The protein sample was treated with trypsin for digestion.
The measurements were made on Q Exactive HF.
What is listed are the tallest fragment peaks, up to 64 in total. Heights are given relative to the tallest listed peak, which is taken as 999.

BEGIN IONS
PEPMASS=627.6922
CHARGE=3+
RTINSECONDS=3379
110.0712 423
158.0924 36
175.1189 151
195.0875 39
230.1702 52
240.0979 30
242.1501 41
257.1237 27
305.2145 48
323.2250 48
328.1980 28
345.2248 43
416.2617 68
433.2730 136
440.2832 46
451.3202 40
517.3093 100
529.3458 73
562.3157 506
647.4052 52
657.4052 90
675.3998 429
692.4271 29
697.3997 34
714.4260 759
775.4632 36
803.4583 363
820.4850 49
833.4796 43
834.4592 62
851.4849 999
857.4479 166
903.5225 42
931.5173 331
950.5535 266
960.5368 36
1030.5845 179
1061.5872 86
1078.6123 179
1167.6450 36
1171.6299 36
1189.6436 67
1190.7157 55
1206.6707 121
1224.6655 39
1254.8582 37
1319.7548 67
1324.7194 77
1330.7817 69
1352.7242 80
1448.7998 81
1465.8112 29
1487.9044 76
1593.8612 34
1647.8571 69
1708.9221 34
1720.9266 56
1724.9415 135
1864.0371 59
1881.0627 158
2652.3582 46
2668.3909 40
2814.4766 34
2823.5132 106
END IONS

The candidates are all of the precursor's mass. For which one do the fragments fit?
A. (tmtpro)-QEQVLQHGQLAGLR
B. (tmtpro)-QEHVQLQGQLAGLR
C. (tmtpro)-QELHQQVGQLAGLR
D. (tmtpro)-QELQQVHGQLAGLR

D fits best. The b and y ions that match come to 17 for A, 15 for B, 17 for C and 23 for D.

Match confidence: 99%
Fragment ions:
- 175.12: y1
- 345.22: y3
- 416.26: y4
- 529.35: y5
- 657.41: y6
- 714.43: y7
- 851.48: y8
- 950.55: y9
- 1078.61: y10
- 1206.67: y11
- 1319.75: y12
- 1448.80: y13
- 433.27: b1
- 562.32: b2
- 675.40: b3
- 803.46: b4
- 931.52: b5
- 1030.58: b6
- 1167.65: b7
- 1224.67: b8
- 1352.72: b9
- 1465.81: b10
- 1593.86: b12
- 158.09: y1-NH3
- 328.20: y3-NH3
- 697.40: y7-NH3
- 834.46: y8-NH3
- 1061.59: y10-NH3
- 1189.64: y11-NH3
- 647.41: a3
- 775.46: a4
- 903.52: a5
- 1881.06: precursor
- 195.09: int(HG)
- 242.15: int(LQ)
- 257.12: int(QQ)
- 110.07: imm. H
- 305.21: intact tag